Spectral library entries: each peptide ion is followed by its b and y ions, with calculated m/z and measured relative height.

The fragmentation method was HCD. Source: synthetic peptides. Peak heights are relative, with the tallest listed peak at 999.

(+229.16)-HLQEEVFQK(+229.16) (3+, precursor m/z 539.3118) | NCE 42
367.229 999 b1
376.276 829 y1
304.690 659 b3++
369.211 629 b4++
480.313 599 b2
504.334 539 y2
651.403 420 y3
433.732 290 b5++
608.372 240 b3
866.457 220 b5
737.414 190 b4
750.471 70 y4
184.118 40 b1++
240.660 40 b2++
965.525 30 b6
252.671 20 y2++
326.205 20 y3++
879.514 10 y5

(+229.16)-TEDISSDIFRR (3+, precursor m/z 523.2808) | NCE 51
575.287 999 b3
175.119 689 y1
460.260 340 b2
331.220 220 y2
296.190 140 y4++
688.371 50 b4
478.288 40 y3
239.648 30 y3++
977.462 30 b7
497.277 20 y8++
591.373 20 y4
775.404 20 b5
440.735 10 y7++
619.311 10 y10++
880.464 10 y7

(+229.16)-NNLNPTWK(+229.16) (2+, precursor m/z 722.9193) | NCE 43
458.256 999 b2
376.276 619 y1
344.213 589 b1
685.383 569 b4
760.456 569 y4
562.355 430 y2
571.340 420 b3
663.403 120 y3
874.498 110 y5
883.484 50 b6
782.436 30 b5
987.582 20 y6
1069.563 10 b7
1101.625 10 y7